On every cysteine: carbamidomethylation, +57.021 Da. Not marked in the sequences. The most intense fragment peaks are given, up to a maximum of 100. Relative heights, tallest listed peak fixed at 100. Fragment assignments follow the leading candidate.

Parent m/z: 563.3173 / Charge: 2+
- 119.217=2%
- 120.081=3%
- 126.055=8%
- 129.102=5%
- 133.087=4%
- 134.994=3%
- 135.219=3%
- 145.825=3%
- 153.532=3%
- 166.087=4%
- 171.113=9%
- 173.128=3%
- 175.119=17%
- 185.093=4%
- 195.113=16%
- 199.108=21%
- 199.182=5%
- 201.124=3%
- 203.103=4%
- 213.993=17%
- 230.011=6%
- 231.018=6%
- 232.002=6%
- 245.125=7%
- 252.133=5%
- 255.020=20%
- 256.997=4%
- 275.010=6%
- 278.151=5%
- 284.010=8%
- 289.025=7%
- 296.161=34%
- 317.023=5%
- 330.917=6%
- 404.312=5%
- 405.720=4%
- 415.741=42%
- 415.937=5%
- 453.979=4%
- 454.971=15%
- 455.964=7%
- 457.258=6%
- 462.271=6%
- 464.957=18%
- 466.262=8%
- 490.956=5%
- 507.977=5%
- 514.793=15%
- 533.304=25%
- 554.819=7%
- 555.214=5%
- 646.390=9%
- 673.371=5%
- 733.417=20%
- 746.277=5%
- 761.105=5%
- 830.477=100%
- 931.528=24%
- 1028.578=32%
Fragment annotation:
mz,ion
830.477,y8
415.741,y8^2
296.161,b3
1028.578,y10
533.304,y5
931.528,y9
199.108,internal-PT
733.417,y7
175.119,y1
195.113,b2
514.793,y10^2
171.113,internal-PT-CO
646.390,y6
466.262,y9^2
245.125,y2-NH3
457.258,y9-H2O^2
462.271,y4
278.151,b3-H2O
185.093,internal-PS
173.128,internal-SI-CO
201.124,internal-SI
Ranking: {"PPTPSIASLSR": "near certain, 99%"}
Formula: C49H84N14O16 | Calculated monoisotopic mass: 1124.6190 Da | Mass error: +1.0 ppm | Source protein: Gastrin/cholecystokinin type B receptor (CCKBR, P32239) | Position in protein: 425-435 | Protein's organism: Homo sapiens | Measured neutral mass: 1124.620 Da | Stretches of unproven order: S8-S10

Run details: Taxon: Homo sapiens. Precursor fragmentation: HCD.